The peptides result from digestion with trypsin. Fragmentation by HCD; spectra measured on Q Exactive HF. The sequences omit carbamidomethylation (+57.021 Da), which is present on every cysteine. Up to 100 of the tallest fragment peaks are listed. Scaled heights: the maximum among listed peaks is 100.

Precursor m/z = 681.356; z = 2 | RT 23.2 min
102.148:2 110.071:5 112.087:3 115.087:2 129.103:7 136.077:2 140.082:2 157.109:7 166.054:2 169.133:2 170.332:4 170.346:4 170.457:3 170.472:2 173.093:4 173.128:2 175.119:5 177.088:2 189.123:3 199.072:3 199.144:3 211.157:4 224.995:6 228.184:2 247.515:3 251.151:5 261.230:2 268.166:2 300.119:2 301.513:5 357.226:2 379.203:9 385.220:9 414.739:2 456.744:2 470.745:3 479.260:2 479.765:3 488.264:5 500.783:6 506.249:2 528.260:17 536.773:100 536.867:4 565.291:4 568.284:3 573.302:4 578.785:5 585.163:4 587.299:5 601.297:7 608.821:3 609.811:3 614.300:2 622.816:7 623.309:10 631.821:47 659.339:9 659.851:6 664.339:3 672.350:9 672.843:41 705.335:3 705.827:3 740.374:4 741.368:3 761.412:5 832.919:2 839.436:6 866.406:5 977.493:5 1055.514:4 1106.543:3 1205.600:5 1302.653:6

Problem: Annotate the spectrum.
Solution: 112.087 imm R-17 | 173.093 internal TA | 189.123 y2 | 228.184 a2 | 357.226 a3 | 379.203 b6^2+ | 385.220 b3 | 470.745 b8-17^2+ | 479.260 b8^2+ | 506.249 y5 | 528.260 b9-17^2+ | 536.773 b9^2+ | 573.302 a5 | 578.785 b10-17^2+ | 587.299 b10^2+ | 601.297 b5 | 614.300 b11-17^2+ | 622.816 b11^2+ | 672.350 precursor-18^2+ | 672.843 precursor-17^2+ | 740.374 b6-17 | 761.412 y7 | 839.436 b7-17 | 977.493 y9 | 1055.514 b9-17 | 1106.543 y10 | 1205.600 y11

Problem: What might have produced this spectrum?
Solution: RVESERVTDTAV
Probability: 99%

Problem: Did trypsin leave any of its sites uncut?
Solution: 2, C-terminal to R1 and R6.